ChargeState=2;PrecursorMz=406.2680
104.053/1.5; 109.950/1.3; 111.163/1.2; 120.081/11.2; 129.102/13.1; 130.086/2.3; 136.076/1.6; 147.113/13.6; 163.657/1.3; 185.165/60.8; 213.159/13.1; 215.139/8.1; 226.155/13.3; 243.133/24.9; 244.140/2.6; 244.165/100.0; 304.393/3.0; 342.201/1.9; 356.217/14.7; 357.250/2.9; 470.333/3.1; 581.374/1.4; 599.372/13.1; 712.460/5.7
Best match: VLELIPK
Match confidence: 0.50
Alternatives: VIELLPK (confidence 0.50)
Measured neutral mass: 810.521 Da
Assigned peaks for the leading candidate: y1 = 147.11, y2 = 244.17, y3 = 357.25, y4 = 470.33, y5 = 599.37, y6 = 712.46, b2 = 213.16, b3 = 342.20, y1-H2O = 129.10, y1-NH3 = 130.09, y2-H2O = 226.16, a2 = 185.17, internal LE-CO = 215.14, internal LE = 243.13, internal LEL = 356.22

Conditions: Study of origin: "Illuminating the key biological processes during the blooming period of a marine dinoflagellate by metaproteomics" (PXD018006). Species sampled: Prorocentrum donghaiense. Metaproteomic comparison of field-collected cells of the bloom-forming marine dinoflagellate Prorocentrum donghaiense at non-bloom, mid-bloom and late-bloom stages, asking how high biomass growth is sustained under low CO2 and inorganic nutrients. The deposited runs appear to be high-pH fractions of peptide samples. The sample: material: cells (field phytoplankton); setting: coastal sea, dinoflagellate bloom area; extract: tryptic peptides, high-pH reversed-phase fraction. Digestion protease: trypsin. Mass spectrometer: Q Exactive HF. Fragmentation method: HCD.